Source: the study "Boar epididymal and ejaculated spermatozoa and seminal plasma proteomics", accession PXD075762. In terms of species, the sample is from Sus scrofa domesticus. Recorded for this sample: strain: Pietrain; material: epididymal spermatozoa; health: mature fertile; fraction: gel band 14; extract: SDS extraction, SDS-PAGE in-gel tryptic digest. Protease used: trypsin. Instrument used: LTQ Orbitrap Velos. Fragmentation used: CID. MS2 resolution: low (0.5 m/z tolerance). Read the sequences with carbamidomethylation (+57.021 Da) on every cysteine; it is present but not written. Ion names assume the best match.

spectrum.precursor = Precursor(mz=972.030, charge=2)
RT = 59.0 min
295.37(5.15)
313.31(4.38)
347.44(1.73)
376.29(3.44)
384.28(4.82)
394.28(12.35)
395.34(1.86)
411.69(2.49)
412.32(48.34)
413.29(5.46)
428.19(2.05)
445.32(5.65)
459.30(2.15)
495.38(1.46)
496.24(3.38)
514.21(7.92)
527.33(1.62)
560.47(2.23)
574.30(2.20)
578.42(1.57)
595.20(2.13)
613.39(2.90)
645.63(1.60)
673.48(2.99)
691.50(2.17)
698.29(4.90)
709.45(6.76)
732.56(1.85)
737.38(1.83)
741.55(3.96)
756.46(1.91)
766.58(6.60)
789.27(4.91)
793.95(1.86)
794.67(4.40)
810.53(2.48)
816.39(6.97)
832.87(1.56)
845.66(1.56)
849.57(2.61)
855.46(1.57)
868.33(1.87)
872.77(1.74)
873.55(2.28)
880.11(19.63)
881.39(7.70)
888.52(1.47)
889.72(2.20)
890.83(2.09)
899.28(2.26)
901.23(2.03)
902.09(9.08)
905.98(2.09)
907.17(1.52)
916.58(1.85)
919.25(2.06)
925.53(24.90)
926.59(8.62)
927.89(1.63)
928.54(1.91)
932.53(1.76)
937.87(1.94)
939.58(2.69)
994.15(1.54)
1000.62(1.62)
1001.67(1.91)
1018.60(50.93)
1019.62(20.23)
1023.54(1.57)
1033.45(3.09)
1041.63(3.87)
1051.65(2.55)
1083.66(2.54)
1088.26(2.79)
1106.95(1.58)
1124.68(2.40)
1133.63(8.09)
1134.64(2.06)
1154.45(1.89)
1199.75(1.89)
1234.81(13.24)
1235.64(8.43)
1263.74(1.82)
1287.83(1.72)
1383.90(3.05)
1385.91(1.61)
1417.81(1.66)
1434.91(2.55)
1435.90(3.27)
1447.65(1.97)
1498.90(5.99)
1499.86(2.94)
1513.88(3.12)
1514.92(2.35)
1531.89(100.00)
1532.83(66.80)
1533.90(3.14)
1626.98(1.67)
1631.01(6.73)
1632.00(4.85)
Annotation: y4+ (445.32) | y5+ +D (560.47) | y6+ +I (673.48) | y9+ +PTF (1018.60) | y10+ +D (1133.63) | y11+ +T (1234.81) | y13+ +SI (1434.91) | y14+ +P (1531.89) | y14++ (766.58) | y15+ +V (1631.01) | y16++ +K (880.11) | b3+ +SPK (313.31) | b4+ +V (412.32) | b7+ +PSI (709.45) | b8+ +T (810.53) | b9+ +D (925.53) | b13+ (1383.90) | b14+ +D (1498.90) | y14-H2O+ (1513.88) | b3-H2O+ (295.37) | b4-H2O+ (394.28) | b7-H2O+ (691.50) | a4+ (384.28) | b4+ isotope (413.29) | b9+ isotope (926.59) | y9+ isotope (1019.62) | y10+ isotope (1134.64) | y11+ isotope (1235.64) | b14+ isotope (1499.86) | y14+ isotope (1532.83) | y15+ isotope (1632.00)
ID: SPKVPSITDPTFIDQAVK
Assignment confidence: 99%
Other possibilities: -
Formula: C88H143N21O28
Share of listed intensity explained: 72%
Backbone bonds with an ion: 10 of 17
Precursor neutral mass: 1942.045 Da
Peptide ends: one end was not made by the enzyme
Residues the ladder does not order: S1-P2, S6-I7, P10-F12, Q15-K18